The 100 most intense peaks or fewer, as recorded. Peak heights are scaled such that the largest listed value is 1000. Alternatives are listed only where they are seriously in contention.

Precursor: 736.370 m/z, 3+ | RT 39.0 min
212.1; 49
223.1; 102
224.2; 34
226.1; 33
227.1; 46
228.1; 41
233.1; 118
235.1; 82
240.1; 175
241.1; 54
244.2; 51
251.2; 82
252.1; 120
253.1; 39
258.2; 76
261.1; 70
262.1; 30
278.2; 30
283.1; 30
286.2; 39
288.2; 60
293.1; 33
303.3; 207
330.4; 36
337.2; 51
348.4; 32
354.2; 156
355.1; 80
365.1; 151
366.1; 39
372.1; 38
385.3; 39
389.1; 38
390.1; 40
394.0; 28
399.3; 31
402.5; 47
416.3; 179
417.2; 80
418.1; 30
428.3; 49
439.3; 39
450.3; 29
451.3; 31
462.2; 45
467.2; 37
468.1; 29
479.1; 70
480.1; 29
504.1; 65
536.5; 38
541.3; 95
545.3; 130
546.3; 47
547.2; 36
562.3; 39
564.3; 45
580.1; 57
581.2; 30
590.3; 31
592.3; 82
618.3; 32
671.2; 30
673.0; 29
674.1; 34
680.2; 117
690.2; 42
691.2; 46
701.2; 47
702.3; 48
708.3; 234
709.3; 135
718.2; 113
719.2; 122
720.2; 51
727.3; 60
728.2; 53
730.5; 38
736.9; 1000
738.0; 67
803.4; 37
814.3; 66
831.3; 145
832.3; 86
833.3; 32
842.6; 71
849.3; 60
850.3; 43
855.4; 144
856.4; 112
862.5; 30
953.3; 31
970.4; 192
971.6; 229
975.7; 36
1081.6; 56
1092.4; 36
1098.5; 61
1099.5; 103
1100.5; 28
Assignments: 303.3 y2; 416.3 y3; 545.3 y4; 708.3 y5; 855.4 y6; 970.4 y7; 1098.5 y8; 680.2 y10^2+; 975.7 y15^2+; 258.2 b2; 372.1 b3; 849.3 b7; 399.3 y3-17; 467.2 b4-18; 730.5 precursor-18^3+; 546.3 y4 isotope; 709.3 y5 isotope
Ranked matches:
  EQNLNHLPYQDFYEIRK (high)
Calculated mass: 2206.0807 Da | Backbone bonds with an ion: 10 of 16 | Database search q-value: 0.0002 | Source protein: 2-hydroxy-3-keto-5-methylthiopentenyl-1-phosphate phosphatase (mtnX, O31667) | Residues: 196-212 | Measured neutral mass: 2206.088 Da | Residues the ladder does not order: E1-Q2, L4-L7, P8-Y9, R16-K17

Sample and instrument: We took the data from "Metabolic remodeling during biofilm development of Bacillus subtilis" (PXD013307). The sample was sourced from Bacillus subtilis subsp. subtilis NCIB 3610 = ATCC 6051 = DSM 10. Sample details: strain: NCIB 3610; material: pellicle biofilm cells; time: 28 h. Peptides were produced with trypsin as the protease. Ion dissociation was performed by HCD. Fragment m/z values are accurate only to about 0.5.